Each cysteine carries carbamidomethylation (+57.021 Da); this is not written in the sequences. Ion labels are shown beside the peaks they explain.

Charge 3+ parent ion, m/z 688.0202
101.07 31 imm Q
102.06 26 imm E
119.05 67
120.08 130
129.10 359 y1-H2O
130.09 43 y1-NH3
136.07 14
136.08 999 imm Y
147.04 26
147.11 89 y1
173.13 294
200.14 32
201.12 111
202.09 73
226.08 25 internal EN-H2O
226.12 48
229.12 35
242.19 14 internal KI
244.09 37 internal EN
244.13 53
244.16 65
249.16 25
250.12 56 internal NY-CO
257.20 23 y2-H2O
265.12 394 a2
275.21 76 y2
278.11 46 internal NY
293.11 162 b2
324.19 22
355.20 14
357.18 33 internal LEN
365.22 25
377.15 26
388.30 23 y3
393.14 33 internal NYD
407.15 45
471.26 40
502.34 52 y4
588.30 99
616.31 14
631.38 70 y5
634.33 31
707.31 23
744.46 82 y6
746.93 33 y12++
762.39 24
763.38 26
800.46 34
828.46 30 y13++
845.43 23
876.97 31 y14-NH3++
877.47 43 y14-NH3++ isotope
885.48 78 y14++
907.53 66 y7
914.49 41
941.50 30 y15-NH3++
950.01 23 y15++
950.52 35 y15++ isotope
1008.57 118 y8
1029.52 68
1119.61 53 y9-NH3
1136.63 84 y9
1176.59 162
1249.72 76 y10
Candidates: {"YENYDKIQTYLENIKK": "almost certain, 99%"}
Chemical formula: C94H144N22O30; Theoretical neutral mass: 2061.0419 Da; Mass error: -1.5 ppm; Share of listed intensity explained: 67%; Taxon: Clostridioides difficile; Residues the ladder does not order: D5-K6
Probable second peptide in the scan: TVFDNLVSEQPK (2+), giving b2 201.12, y2 244.16, y5 588.30, y7 800.46, y8 914.49, y9 1029.52, y10 1176.59

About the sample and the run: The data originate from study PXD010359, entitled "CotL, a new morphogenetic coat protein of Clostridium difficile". The sample was taken from Clostridioides difficile 630. The sample: strain: 630; material: spores; extract: total spore proteins, urea 8 M. Peptides were produced with trypsin as the protease. Tandem mass spectra were obtained on Q Exactive HF by means of HCD fragmentation.